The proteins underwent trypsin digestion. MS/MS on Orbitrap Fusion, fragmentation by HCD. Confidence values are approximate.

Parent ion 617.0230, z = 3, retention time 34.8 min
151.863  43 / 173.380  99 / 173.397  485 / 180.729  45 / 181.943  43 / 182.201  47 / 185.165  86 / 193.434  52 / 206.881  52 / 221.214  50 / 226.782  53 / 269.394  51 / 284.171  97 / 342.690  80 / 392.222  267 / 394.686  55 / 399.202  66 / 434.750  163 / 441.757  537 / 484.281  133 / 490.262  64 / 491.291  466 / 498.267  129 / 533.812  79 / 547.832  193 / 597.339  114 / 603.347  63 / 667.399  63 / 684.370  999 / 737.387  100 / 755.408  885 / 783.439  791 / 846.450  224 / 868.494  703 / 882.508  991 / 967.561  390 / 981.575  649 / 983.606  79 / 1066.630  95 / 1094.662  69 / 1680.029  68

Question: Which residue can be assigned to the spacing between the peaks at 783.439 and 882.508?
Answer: The distance between the peaks is 99.069, which fits the residue mass of valine (V), 99.068.

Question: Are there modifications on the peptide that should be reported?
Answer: No, none.

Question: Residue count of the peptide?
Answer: Its length is 17 residues.

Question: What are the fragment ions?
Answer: y2 = 284.171 | y3 = 399.202 | y4 = 498.267 | y5 = 597.339 | y7 = 755.408 | y8 = 868.494 | y8²⁺ = 434.750 | y9 = 967.561 | y9²⁺ = 484.281 | y10 = 1066.630 | y10²⁺ = 533.812 | b6 = 684.370 | b6²⁺ = 342.690 | b7 = 783.439 | b7²⁺ = 392.222 | b8 = 882.508 | b8²⁺ = 441.757 | b9 = 981.575 | b9²⁺ = 491.291 | b10 = 1094.662 | b10²⁺ = 547.832 | b13-H2O²⁺ = 667.399

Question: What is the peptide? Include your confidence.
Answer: RLEGVEVVVLASVVDHK
Confidence: confident
Alternative assignments: none found

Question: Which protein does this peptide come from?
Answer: Alanine--tRNA ligase (alaS, A0A0D8FXD1), residues 777 to 793.

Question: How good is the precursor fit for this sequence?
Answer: Since the calculated m/z is 617.0229, the error works out to +0.1 ppm.